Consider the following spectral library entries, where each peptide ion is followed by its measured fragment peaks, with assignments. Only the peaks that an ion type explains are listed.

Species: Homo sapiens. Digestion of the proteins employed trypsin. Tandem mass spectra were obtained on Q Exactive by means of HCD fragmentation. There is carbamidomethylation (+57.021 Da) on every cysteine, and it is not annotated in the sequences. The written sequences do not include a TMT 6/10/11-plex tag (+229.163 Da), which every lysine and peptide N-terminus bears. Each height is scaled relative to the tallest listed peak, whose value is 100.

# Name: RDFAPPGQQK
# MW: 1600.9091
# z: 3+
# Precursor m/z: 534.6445
120.081: 14 = immonium F
230.170: 97 = tag ion
251.152: 98 = b2(2+)
324.687: 23 = b3(2+)
360.205: 32 = b4(2+)
376.275: 94 = y1
393.737: 26 = y5(2+)
408.732: 100 = b5(2+)
442.263: 56 = y6(2+)
457.258: 24 = b6(2+)
484.272: 53 = b2-NH3
487.307: 24 = y2-NH3
501.298: 23 = b2
504.334: 57 = y2
615.367: 21 = y3-NH3
620.371: 15 = a3
631.340: 43 = b3-NH3
632.392: 19 = y3
648.366: 34 = b3
672.387: 17 = y4-NH3
689.414: 68 = y4
691.409: 58 = a4
702.377: 58 = b4-NH3
719.404: 68 = b4
786.467: 77 = y5
883.521: 20 = y6
$$$$
Confidence: secure, 99%